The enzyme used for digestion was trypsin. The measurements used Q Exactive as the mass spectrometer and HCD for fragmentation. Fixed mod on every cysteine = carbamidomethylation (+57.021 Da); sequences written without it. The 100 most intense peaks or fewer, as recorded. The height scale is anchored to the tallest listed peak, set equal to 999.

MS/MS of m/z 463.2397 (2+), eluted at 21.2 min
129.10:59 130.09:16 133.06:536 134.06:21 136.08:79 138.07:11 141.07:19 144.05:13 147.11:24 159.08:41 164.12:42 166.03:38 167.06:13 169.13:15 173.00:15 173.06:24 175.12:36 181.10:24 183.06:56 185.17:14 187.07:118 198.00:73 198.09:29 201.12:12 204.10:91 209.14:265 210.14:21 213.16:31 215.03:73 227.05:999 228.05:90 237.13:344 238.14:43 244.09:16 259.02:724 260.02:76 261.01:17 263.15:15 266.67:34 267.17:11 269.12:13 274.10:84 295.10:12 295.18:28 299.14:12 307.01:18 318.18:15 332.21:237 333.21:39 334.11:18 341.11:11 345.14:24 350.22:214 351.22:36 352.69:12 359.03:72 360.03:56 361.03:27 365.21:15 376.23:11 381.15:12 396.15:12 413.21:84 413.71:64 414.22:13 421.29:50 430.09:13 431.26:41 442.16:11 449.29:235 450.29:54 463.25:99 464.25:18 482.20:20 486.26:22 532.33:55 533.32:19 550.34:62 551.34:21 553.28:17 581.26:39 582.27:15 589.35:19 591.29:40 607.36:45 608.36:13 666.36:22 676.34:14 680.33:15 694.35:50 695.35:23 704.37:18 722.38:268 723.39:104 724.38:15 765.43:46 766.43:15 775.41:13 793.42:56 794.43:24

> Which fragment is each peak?
133.06 (y_1 +N); 204.10 (y_2 +A); 237.13 (b_2 +HV); 350.22 (b_3 +L); 449.29 (b_4 +V); 550.34 (b_5 +T); 607.36 (b_6 +G); 722.38 (b_7 +D); 793.42 (b_8 +A); 187.07 (y_2-NH3); 332.21 (b_3-H2O); 532.33 (b_5-H2O); 266.67 (b_5-H2O++); 589.35 (b_6-H2O); 295.18 (b_6-H2O++); 704.37 (b_7-H2O); 352.69 (b_7-H2O++); 775.41 (b_8-H2O); 209.14 (a_2); 421.29 (a_4); 765.43 (a_8); 141.07 (internal TG-H2O); 159.08 (internal TG); 173.06 (internal GD); 185.17 (internal VL-CO); 201.12 (internal VT); 213.16 (internal VL); 244.09 (internal GDA); 274.10 (internal TGD); 345.14 (internal TGDA); 134.06 (y_1 13C); 210.14 (a_2 13C); 238.14 (b_2 13C); 267.17 (b_5-H2O++ 13C); 333.21 (b_3-H2O 13C); 351.22 (b_3 13C); 450.29 (b_4 13C); 533.32 (b_5-H2O 13C); 551.34 (b_5 13C); 608.36 (b_6 13C); 723.39 (b_7 13C); 724.38 (b_7 13C2); 766.43 (a_8 13C); 794.43 (b_8 13C)

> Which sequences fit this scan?
HVLVTGDAN
Probability: 99%

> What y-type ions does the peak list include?
y1 and y2.

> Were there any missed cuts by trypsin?
Count: 0.